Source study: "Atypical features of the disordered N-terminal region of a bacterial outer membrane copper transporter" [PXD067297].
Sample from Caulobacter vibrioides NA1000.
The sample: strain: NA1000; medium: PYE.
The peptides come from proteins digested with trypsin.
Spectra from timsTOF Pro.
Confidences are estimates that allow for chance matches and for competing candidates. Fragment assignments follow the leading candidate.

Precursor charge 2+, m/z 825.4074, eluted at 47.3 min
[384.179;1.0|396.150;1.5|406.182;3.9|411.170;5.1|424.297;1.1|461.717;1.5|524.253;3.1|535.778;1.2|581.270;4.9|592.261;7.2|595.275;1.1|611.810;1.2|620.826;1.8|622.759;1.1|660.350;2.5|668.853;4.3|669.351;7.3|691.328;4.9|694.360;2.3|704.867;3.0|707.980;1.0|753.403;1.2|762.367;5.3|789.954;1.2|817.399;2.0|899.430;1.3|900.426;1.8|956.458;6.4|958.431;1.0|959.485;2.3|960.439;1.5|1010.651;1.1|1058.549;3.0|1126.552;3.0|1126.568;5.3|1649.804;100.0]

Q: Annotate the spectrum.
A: {"406.182": "y3 +C(cam)AR", "592.261": "y4 +W", "691.328": "y5 +V", "762.367": "y6 +A", "899.430": "y7 +H", "956.458": "y8 +G", "1126.552": "y10 +GL", "668.853": "y12^2 +PL", "411.170": "b4", "524.253": "b5 +L", "581.270": "b6 +G", "694.360": "b7 +L", "959.485": "b10 +GHA", "1058.549": "b11 +V", "611.810": "y11-NH3^2", "660.350": "y12-NH3^2", "1649.804": "parent"}

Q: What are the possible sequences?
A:
* (pyro)-QMAPLGLGHAVWC(cam)AR [0.99]

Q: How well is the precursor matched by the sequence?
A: The expected m/z is 825.4056, making the error +2.2 ppm.

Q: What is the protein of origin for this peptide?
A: UTP--glucose-1-phosphate uridylyltransferase (CCNA_03752, A0A0H3CCD6), residues 112 to 126.

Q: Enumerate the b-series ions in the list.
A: b4, b5, b6, b7, b10 and b11.